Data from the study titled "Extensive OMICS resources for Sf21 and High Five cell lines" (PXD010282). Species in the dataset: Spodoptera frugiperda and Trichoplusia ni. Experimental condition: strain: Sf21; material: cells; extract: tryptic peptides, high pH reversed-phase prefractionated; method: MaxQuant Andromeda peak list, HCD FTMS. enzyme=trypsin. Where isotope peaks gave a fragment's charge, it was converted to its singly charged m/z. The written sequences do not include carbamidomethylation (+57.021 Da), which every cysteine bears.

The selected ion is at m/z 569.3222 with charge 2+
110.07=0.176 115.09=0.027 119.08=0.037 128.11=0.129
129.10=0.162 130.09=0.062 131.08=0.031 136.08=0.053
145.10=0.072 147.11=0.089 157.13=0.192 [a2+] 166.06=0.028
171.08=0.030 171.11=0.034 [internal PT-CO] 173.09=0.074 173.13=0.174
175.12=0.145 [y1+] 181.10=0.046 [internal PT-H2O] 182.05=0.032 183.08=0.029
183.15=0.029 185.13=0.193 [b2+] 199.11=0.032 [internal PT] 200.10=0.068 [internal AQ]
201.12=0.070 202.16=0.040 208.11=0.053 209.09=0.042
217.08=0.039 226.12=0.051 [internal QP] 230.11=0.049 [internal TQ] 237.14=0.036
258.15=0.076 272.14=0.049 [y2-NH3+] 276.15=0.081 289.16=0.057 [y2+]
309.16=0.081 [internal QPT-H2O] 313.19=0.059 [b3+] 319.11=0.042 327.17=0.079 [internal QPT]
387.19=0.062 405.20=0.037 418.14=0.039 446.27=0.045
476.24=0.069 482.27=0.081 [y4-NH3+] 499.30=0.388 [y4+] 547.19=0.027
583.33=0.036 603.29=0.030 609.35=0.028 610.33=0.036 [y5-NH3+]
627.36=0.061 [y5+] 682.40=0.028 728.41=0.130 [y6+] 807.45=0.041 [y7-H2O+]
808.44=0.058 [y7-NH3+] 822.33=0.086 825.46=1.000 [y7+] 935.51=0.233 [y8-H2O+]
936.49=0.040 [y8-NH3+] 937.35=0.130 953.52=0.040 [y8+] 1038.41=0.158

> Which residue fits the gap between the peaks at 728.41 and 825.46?
The step is 97.05; proline (P) has residue mass 97.05 and matches it.

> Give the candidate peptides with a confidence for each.
LAQPTQPINR
Assignment confidence: 99%

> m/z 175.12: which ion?
That peak, m/z 175.12, is y1+: the last residue (R), charge 1+.